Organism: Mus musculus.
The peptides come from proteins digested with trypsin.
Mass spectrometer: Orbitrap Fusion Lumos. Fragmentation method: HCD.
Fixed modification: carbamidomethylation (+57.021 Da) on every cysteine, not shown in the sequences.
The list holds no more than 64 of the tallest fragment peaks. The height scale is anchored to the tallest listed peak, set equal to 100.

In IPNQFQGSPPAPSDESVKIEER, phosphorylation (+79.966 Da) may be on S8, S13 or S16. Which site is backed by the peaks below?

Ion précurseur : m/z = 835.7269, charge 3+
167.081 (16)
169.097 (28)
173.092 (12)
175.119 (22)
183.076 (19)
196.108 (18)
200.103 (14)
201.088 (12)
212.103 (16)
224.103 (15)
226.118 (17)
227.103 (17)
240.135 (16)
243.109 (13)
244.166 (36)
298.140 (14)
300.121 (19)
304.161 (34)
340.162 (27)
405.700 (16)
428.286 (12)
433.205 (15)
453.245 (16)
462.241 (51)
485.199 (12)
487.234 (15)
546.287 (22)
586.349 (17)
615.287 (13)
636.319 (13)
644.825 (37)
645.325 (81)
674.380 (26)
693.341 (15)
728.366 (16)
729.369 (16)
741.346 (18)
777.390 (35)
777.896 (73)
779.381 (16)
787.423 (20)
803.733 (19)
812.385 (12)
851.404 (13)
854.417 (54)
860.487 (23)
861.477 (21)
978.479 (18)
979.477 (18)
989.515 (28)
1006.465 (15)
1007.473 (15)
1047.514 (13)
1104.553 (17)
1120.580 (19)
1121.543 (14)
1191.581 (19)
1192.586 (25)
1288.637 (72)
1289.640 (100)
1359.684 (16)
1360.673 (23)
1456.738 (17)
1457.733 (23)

So it is S8: IPNQFQGS[+79.9663]PPAPSDESVKIEER. Putting the modification on S8 matches y11²⁺ at 644.825, y14²⁺ at 777.390 and y11 at 1288.637; putting it on S13 does not. Fits S8, not S16: y11²⁺ at 644.825, y14²⁺ at 777.390 and y11 at 1288.637.

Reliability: 99%
Peak labels:
175.119: y1
300.121: internal PSD
304.161: y2
340.162: internal PNQ
428.286: internal SVKI
433.205: y3
453.245: b4
546.287: y4
615.287: internal PNQFQ
636.319: y11-NH3²⁺
644.825: y11²⁺
674.380: y5
728.366: b6
777.390: y14²⁺
854.417: b8-H3PO4
860.487: y7
989.515: y8
1104.553: y9
1191.581: y10
1192.586: y10 13C
1288.637: y11
1289.640: y11 13C
1359.684: y12
1456.738: y13
1457.733: y13 13C